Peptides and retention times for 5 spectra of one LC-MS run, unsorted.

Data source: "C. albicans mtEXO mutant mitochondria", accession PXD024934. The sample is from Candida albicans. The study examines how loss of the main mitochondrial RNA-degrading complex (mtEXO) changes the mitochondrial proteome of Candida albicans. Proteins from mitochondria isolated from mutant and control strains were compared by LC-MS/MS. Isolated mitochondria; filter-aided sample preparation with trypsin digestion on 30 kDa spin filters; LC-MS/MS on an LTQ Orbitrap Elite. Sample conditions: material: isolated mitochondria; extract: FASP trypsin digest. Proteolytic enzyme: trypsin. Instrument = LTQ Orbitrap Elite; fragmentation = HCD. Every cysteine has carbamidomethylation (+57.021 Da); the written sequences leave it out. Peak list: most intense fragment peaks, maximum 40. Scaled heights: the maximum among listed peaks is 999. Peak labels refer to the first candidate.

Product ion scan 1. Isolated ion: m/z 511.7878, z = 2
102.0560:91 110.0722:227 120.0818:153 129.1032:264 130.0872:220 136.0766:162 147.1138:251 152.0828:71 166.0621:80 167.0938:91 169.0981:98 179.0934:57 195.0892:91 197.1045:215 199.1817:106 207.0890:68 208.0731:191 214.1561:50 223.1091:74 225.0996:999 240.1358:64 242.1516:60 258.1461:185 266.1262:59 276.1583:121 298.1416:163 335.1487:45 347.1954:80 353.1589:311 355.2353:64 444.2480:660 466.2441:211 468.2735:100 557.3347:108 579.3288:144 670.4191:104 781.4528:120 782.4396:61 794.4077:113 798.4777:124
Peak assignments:
- imm. E, 102.06
- imm. H, 110.07
- y1-H2O, 129.10
- y1-NH3, 130.09
- y1, 147.11
- int PA, 169.10
- a2, 197.10
- b2-H2O, 207.09
- int QL-CO, 214.16
- b2, 225.10
- int QL, 242.15
- y2-H2O, 258.15
- int HQ, 266.13
- y2, 276.16
- int PAE, 298.14
- b3-H2O, 335.15
- y3, 347.20
- b3, 353.16
- int QLL, 355.24
- y4, 444.25
- b4, 466.24
- y8^2, 468.27
- y5, 557.33
- b5, 579.33
- y6, 670.42
- y7-NH3, 781.45
- y7, 798.48
Sequences that fit: {"SHQLLPAEK": "99%"}
tR = 29.2 min

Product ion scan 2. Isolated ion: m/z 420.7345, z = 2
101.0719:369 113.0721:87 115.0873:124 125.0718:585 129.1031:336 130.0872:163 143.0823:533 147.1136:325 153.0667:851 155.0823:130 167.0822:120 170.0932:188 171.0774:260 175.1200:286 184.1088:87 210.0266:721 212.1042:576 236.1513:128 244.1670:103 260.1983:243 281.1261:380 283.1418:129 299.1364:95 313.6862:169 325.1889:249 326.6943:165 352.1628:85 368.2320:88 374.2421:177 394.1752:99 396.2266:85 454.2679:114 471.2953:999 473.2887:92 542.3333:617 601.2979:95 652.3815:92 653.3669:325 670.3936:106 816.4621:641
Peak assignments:
- y1-H2O, 129.10
- y1-NH3, 130.09
- y1, 147.11
- a2, 184.11
- b2, 212.10
- y4^2, 236.15
- y2, 260.20
- b3-H2O, 281.13
- int APN, 283.14
- b3, 299.14
- int PNL, 325.19
- b4-H2O, 352.16
- y3, 374.24
- int APNL, 396.23
- y4-NH3, 454.27
- y4, 471.30
- y5, 542.33
Sequences that fit: {"PNSAPNLK": "99%"}
tR = 25.0 min

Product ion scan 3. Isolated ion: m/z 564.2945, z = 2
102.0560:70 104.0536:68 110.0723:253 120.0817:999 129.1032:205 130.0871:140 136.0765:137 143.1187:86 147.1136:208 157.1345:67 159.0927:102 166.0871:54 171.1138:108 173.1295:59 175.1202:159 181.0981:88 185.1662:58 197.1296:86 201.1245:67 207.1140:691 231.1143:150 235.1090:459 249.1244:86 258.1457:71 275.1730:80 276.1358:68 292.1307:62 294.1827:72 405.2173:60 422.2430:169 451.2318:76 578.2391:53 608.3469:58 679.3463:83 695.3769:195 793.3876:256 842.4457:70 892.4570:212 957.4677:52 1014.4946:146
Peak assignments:
- imm. F, 120.08
- y1-H2O, 129.10
- y1-NH3, 130.09
- a2, 143.12
- y1, 147.11
- b2, 171.11
- a3, 258.15
- y2, 275.17
- y3-NH3, 405.22
- y3, 422.24
- y5, 608.35
- y6, 695.38
- y7, 842.45
- y8, 957.47
- y9, 1014.49
Sequences that fit: {"LGN[Deamidated]FSSVFQK": "99%"}
tR = 105.6 min

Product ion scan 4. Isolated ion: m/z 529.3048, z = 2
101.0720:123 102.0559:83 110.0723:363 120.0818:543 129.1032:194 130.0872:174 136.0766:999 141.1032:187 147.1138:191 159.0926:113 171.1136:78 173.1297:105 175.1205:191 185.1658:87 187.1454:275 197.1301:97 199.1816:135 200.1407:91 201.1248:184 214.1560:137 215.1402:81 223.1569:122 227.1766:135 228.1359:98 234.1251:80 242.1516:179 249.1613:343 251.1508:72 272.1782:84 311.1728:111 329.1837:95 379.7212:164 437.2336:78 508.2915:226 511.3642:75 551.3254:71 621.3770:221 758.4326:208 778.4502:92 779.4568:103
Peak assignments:
- imm. H, 110.07
- imm. Y, 136.08
- imm. W, 159.09
- y1, 175.12
- a2, 272.18
- y6^2, 379.72
- b3, 437.23
- y4, 508.29
- y5, 621.38
- y6, 758.43
Sequences that fit: {"LWHIYGLR": "98%"}
tR = 117.6 min

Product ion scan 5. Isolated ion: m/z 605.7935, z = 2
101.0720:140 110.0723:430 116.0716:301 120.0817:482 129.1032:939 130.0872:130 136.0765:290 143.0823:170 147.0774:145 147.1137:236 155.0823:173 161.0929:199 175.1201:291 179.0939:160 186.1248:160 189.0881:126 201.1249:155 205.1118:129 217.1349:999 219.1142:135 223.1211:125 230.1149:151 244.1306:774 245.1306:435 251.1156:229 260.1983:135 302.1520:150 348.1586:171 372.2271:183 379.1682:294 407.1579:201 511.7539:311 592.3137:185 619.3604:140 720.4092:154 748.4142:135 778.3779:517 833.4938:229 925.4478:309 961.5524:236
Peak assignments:
- imm. Q, 101.07
- imm. F, 120.08
- imm. Y, 136.08
- y1, 147.08
- a2, 161.09
- b2, 189.09
- y2, 244.13
- int PFG, 302.15
- y3, 372.23
- int GEGY, 407.16
- y9^2, 511.75
- y5, 592.31
- y7, 778.38
- y8, 925.45
Sequences that fit: {"STPFGEGYKPQ": "99%"}
tR = 50.6 min